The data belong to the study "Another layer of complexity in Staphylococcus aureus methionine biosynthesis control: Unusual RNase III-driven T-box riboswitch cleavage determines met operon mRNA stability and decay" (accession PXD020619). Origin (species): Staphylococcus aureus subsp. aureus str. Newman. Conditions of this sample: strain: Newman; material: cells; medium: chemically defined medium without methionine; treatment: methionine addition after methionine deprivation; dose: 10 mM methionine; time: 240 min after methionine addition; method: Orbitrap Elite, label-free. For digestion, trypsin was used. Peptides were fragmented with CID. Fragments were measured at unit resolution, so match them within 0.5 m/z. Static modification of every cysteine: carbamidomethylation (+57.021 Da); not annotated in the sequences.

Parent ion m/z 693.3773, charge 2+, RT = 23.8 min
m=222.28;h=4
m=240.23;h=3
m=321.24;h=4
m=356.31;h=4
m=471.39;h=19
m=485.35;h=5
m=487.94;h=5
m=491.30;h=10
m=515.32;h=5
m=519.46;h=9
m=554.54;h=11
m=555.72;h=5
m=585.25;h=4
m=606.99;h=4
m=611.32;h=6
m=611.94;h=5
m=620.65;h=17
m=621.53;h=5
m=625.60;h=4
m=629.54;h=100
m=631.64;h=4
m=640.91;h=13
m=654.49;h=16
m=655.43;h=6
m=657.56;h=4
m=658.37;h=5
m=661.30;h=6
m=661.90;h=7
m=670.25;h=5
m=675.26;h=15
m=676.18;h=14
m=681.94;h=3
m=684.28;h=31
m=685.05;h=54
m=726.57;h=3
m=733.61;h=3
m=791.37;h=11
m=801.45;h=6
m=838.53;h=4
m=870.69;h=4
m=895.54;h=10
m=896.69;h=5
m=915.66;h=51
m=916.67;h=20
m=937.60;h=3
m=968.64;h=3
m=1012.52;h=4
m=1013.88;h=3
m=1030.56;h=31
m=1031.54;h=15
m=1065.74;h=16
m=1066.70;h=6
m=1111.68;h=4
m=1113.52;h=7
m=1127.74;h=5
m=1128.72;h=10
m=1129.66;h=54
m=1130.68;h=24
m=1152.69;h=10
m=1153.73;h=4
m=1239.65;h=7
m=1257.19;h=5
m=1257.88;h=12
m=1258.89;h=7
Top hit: KKVDNFYGLSSK
Match confidence: 99%
Formula: C63H100N16O19
Theoretical neutral mass: 1384.7351 Da
Precursor error: +3.6 ppm
Bond coverage: 9 of 11
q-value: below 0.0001
From protein: Hydrolase ydeN (NWMN_1722, A0A0H3KHA1)
Position in protein: 127-138
Stretches of unproven order: G8-L9, S11-K12
Peak labels:
240.23 → b2-NH3
321.24 → y3
356.31 → b3
471.39 → b4
491.30 → y5
620.65 → b11++ or y11-H2O++
629.54 → y11++
654.49 → y6
655.43 → y6 13C
684.28 → parent-H2O++
801.45 → y7
895.54 → b7
896.69 → b7 13C
915.66 → y8
916.67 → y8 13C
1012.52 → y9-H2O
1030.56 → y9
1031.54 → y9 13C
1065.74 → b9
1066.70 → b9 13C
1111.68 → y10-H2O
1129.66 → y10
1130.68 → y10 13C
1152.69 → b10
1153.73 → b10 13C
1257.88 → y11
1258.89 → y11 13C